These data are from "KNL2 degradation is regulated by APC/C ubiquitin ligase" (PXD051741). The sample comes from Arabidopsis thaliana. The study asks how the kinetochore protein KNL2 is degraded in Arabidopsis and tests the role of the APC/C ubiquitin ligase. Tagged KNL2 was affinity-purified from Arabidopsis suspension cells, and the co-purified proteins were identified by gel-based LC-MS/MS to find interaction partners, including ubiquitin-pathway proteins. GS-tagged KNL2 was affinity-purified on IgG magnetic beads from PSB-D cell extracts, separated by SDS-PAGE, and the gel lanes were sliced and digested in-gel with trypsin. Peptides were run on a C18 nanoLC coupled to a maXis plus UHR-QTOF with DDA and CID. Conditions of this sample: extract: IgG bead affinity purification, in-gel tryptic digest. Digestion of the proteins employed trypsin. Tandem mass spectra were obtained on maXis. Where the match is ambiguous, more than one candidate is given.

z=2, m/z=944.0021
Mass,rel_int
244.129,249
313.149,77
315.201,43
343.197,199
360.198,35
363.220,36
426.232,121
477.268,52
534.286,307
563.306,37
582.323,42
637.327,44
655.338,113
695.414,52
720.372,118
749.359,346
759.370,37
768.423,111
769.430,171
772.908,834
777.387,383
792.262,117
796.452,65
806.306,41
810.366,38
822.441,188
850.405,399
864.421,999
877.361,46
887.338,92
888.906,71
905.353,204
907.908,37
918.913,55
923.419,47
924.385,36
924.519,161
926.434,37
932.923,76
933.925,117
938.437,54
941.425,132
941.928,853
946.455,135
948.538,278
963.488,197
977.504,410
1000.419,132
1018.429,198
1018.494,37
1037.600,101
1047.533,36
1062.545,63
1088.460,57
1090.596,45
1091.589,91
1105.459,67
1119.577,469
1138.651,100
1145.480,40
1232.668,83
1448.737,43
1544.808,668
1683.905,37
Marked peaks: {"244.129": "b3", "313.149": "internal PSQ", "315.201": "a4", "343.197": "b4", "360.198": "y3", "426.232": "internal PSQI", "582.323": "internal PSQIGV", "637.327": "b7-H2O", "655.338": "b7", "749.359": "y6", "768.423": "b8", "772.908": "y14 2+", "822.441": "y15 2+", "850.405": "y7", "924.519": "b10", "946.455": "y8-NH3", "963.488": "y8", "1037.600": "b11", "1119.577": "y10", "1138.651": "b12", "1232.668": "y11", "1544.808": "y14"}
Interpretation: SGVVPSQIGVITPYEGQR (0.99)
Theoretical neutral mass: 1885.9898 Da
Share of listed intensity explained: 45%
Backbone bonds with an ion: 8 of 17
Protein match: Regulator of nonsense transcripts 1 homolog (UPF1, Q9FJR0)
Residues: 803-820
Protein's organism: Arabidopsis thaliana